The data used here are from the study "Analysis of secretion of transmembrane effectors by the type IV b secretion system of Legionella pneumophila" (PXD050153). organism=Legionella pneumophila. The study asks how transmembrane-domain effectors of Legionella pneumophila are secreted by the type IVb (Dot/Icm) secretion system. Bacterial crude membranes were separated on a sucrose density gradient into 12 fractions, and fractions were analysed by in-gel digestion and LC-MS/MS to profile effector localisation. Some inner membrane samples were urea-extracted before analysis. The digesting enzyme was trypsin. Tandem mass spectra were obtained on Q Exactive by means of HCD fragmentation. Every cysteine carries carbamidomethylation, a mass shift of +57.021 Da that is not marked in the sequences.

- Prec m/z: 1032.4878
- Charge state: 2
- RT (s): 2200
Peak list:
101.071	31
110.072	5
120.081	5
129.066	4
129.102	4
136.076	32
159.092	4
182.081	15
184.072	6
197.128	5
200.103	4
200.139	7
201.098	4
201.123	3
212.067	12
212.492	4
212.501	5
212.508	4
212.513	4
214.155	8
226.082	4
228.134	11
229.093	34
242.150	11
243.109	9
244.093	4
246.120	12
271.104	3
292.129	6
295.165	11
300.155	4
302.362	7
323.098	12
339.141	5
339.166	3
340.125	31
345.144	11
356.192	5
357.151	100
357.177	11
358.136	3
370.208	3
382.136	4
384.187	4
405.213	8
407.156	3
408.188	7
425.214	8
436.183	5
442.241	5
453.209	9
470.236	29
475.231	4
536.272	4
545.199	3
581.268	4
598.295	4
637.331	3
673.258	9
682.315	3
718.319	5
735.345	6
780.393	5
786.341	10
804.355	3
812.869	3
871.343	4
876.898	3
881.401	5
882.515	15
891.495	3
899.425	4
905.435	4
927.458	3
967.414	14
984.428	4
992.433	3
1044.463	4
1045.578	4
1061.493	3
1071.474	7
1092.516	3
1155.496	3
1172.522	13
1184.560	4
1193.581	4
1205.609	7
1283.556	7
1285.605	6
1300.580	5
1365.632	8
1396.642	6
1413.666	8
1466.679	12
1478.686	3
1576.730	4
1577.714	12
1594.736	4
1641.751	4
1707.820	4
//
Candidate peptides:
#1 NNQIQTGDLIHEDYQLY | confident, 99%
Calculated monoisotopic mass: 2062.9596 Da
Mass error: +0.7 ppm
Explained intensity: 58%
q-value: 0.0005
Termini: one end was not made by the enzyme
Residues the ladder does not order: G7-D8, H11-D13
Annotated peaks:
m/z 101.071: Q immonium
m/z 110.072: H immonium
m/z 136.076: Y immonium
m/z 182.081: y1
m/z 201.098: a2
m/z 212.067: b2-NH3
m/z 214.155: int QI-CO
m/z 229.093: b2
m/z 242.150: int QI
m/z 243.109: int NQ
m/z 292.129: int YQ
m/z 295.165: y2
m/z 339.141: b3-H2O
m/z 340.125: b3-NH3
m/z 356.192: int NQI
m/z 357.151: b3
m/z 370.208: int QIQ
m/z 382.136: int HED
m/z 405.213: y3-H2O
m/z 407.156: int DYQ
m/z 442.241: a4
m/z 453.209: b4-NH3
m/z 470.236: b4
m/z 545.199: int HEDY
m/z 581.268: b5-NH3
m/z 598.295: b5
m/z 682.315: b6-NH3
m/z 812.869: b14-NH3++
m/z 876.898: b15-NH3++
m/z 967.414: y7
m/z 1193.581: y9
m/z 1365.632: y11
m/z 1466.679: y12
m/z 1478.686: b13
m/z 1576.730: y13-H2O
m/z 1577.714: y13-NH3
m/z 1594.736: y13
m/z 1641.751: b14
m/z 1707.820: y14